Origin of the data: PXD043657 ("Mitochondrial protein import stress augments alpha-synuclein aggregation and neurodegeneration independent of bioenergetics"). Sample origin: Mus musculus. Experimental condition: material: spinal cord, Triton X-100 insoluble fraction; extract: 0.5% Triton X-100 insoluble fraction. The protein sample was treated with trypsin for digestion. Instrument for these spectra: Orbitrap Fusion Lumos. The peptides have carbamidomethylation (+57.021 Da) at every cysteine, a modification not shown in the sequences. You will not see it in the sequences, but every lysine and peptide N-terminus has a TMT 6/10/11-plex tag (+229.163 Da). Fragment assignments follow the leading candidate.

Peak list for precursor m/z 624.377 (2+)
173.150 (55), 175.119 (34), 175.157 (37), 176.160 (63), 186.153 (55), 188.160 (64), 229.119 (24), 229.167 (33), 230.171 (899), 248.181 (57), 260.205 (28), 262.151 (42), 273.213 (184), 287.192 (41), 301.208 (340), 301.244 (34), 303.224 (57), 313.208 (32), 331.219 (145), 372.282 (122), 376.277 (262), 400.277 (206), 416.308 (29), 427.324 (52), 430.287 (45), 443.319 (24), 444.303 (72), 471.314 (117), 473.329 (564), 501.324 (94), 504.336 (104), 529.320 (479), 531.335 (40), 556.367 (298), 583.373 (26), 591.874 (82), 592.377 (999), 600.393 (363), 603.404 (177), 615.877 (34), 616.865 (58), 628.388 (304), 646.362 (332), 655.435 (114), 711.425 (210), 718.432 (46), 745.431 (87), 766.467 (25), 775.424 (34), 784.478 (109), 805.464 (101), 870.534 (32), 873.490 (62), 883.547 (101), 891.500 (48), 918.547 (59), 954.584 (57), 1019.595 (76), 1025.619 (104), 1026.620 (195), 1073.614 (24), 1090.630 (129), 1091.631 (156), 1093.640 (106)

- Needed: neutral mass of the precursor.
  1246.739 Da; that is (m/z − 1.00728) times 2.

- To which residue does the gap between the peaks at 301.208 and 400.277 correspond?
  Taking the difference yields 99.069, in agreement with valine (V), residue mass 99.068.

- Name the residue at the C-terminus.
  K, lysine.

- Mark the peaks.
  y1 +K at 376.277 | y2 +P at 473.329 | b1 +A at 301.208 | b2 +V at 400.277 | b3 +E at 529.320 | b4 +V at 628.388 | b5 +M(+15.99) at 775.424 | y3-CH4SO at 556.367 | y4-CH4SO at 655.435 | y5-CH4SO at 784.478 | y6-CH4SO at 883.547 | b5-CH4SO at 711.425 | a1 at 273.213 | a2 at 372.282 | a3 at 501.324 | a4 at 600.393 | precursor-CH4SO 2+ at 592.377 | cleaved tag at 230.171

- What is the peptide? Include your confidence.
  AVEVM(+15.99)PK
Assignment confidence: very high
Probable second peptide in the scan: TLSDVQK/2 at m/z 624.88, with b2 at 444.303 | y2 at 504.336 | b3 at 531.335 | y3 at 603.404 | b4 at 646.362 | y4 at 718.432 | b5 at 745.431 | y5 at 805.464 | b6 at 873.490 | y6 at 918.547